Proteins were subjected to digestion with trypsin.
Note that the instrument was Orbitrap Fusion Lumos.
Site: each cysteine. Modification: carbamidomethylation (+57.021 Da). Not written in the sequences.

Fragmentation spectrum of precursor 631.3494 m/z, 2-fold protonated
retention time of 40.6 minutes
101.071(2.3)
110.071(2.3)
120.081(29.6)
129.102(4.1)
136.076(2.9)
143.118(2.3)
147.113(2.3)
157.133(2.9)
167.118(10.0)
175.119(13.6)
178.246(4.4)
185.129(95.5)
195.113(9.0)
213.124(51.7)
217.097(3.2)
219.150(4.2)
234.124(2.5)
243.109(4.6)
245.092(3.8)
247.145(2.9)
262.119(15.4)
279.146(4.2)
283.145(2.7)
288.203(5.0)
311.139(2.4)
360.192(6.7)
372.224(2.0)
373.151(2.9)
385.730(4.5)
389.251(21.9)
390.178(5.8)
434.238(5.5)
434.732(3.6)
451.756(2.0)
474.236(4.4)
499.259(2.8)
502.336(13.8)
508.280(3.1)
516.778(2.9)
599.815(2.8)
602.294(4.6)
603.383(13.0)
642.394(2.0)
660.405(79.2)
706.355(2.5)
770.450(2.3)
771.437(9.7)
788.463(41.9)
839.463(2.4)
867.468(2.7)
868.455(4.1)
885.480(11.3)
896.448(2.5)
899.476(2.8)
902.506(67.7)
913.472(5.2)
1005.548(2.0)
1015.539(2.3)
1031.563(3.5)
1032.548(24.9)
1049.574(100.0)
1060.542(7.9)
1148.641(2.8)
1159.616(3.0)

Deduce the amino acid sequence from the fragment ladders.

Precursor (2+) at m/z 631.3494: neutral mass 1260.684 Da.

y fragments, read from the C-terminus, starting with one water and one proton (19.018):
y1 175.119: +156.101 = R
y2 288.203: +113.084 = L/I
y3 389.251: +101.048 = T
y4 502.336: +113.085 = L/I
y5 603.383: +101.047 = T
y6 660.405: +57.022 = G
y7 788.463: +128.058 = Q
y8 902.506: +114.043 = N
y9 1049.574: +147.068 = F
y10 1148.641: +99.067 = V
Remainder from the last y ion to MH+: 113.05 = A with the terminal +42.01

Start at 1.007 (a proton) and follow the b series from the N-terminus:
b 213.124: +212.117 = a gap, left open
b 360.192: +147.068 = F
b 474.236: +114.044 = N
b 602.294: +128.058 = Q

The matching sequence is (ac)-AVFNQGTITIR, which has a calculated mass of 1260.683 Da. The mass differences alone cannot distinguish L from I.

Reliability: 85%
Explained peaks:
| m/z | ion |
|---|---|
| 175.119 | y1 +R |
| 288.203 | y2 +I |
| 389.251 | y3 +T |
| 502.336 | y4 +I |
| 603.383 | y5 +T |
| 660.405 | y6 +G |
| 788.463 | y7 +Q |
| 902.506 | y8 +N |
| 451.756 | y8(2+) |
| 1049.574 | y9 +F |
| 1148.641 | y10 +V |
| 213.124 | b2 +(ac)-AV |
| 360.192 | b3 +F |
| 474.236 | b4 +N |
| 602.294 | b5 +Q |
| 372.224 | y3-NH3 |
| 642.394 | y6-H2O |
| 770.450 | y7-H2O |
| 771.437 | y7-NH3 |
| 385.730 | y7-H2O(2+) |
| 885.480 | y8-NH3 |
| 1031.563 | y9-H2O |
| 1032.548 | y9-NH3 |
| 516.778 | y9-NH3(2+) |
| 195.113 | b2-H2O |
| 185.129 | a2 |
| 219.150 | internal-VF-CO |
| 234.124 | internal-FN-CO |
| 243.109 | internal-NQ |
| 247.145 | internal-VF |
| 262.119 | internal-FN |
| 390.178 | internal-FNQ |
| 101.071 | imm(Q) |
| 120.081 | imm(F) |